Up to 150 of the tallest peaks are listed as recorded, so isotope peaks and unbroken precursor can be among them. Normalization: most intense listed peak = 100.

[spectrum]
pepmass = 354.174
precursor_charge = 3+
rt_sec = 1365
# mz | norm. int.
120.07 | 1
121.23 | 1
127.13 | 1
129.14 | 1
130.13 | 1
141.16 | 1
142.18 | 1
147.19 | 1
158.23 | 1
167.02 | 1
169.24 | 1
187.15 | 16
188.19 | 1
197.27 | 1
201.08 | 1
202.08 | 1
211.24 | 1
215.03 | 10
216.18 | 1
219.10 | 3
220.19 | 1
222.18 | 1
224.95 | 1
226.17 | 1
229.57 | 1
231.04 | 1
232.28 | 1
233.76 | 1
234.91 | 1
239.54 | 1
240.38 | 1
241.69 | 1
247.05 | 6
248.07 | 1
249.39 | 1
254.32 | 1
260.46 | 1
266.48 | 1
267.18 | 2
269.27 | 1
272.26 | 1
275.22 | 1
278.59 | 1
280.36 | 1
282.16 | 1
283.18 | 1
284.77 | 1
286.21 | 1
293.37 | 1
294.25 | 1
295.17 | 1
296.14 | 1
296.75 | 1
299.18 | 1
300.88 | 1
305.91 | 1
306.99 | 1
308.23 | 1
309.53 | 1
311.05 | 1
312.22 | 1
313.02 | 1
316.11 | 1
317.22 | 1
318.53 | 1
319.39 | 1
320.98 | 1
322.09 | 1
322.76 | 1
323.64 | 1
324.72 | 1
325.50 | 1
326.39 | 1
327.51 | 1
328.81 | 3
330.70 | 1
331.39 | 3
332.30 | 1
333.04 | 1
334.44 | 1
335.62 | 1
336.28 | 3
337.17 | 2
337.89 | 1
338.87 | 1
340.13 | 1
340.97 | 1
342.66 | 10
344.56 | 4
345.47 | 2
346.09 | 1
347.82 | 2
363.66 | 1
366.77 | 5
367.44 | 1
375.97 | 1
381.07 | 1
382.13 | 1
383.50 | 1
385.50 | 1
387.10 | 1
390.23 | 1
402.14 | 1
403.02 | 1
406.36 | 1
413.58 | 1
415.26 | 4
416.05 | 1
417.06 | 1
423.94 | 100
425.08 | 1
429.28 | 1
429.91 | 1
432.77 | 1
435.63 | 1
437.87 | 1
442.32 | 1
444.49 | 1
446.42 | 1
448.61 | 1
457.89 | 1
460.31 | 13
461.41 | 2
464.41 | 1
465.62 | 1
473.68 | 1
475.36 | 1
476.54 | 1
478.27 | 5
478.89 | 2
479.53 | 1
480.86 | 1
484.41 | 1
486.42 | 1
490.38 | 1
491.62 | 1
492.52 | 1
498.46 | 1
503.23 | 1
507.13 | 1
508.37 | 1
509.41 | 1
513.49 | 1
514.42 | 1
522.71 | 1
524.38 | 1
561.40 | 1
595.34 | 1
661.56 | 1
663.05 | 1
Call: DVNAHEFTK
Match confidence: highly likely, 95%
Modified residues: none | Monoisotopic mass: 1059.4985 Da | Measured neutral mass: 1059.500 Da | Residues the ladder does not order: D1-V2, H5-K9
Marked peaks:
  423.94 y7(2+)
  187.15 a2
  215.03 b2
  366.77 y6(2+)
  331.39 y5(2+)

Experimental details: Sample source (organism): Magallana gigas. Sample details: material: gill mitochondria. Enzyme: trypsin. Fragmentation technique: CID. Fragment m/z values are accurate only to about 0.5.